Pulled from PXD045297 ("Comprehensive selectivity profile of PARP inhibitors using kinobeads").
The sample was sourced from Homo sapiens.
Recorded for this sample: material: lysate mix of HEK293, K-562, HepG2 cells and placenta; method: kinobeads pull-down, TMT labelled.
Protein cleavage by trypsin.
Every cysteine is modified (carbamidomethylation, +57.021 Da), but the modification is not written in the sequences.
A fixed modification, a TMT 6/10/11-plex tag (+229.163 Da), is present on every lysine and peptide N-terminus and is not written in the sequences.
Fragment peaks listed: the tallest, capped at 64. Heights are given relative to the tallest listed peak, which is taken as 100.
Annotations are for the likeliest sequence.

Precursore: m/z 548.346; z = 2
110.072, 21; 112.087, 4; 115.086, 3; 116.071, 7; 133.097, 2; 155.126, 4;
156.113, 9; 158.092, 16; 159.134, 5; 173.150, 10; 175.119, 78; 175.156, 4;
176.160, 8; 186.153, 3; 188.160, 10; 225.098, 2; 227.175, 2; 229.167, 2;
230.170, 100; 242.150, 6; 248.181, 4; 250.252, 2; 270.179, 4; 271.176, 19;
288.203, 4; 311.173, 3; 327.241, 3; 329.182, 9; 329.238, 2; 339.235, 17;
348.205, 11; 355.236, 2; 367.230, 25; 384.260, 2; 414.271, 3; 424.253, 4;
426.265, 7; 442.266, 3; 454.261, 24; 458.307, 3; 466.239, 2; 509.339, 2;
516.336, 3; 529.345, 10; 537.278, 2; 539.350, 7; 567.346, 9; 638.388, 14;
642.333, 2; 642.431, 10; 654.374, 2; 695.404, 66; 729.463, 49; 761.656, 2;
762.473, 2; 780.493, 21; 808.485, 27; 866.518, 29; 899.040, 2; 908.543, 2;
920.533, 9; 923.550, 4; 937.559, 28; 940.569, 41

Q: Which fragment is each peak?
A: 175.119 (y1 +R) | 288.203 (y2 +I) | 458.307 (y4 +GI) | 529.345 (y5 +A) | 642.431 (y6 +I) | 729.463 (y7 +S) | 367.230 (b1 +H) | 454.261 (b2 +S) | 567.346 (b3 +I) | 638.388 (b4 +A) | 695.404 (b5 +G) | 348.205 (b5(2+)) | 808.485 (b6 +I) | 158.092 (y1-NH3) | 271.176 (y2-NH3) | 384.260 (y3-NH3) | 339.235 (a1) | 426.265 (a2) | 780.493 (a6) | 227.175 (int II) | 242.150 (int IAG) | 329.182 (int SIAG) | 355.236 (int IAGI) | 110.072 (Imm-H) | 112.087 (Imm-R-NH3) | 230.170 (cleaved tag)

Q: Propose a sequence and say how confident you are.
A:
#1 HSIAGIIR	0.99

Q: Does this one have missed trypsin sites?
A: No site was missed.

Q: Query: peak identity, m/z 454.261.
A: m/z 454.261 is b2: the first 2 residues (HS), charge 1+.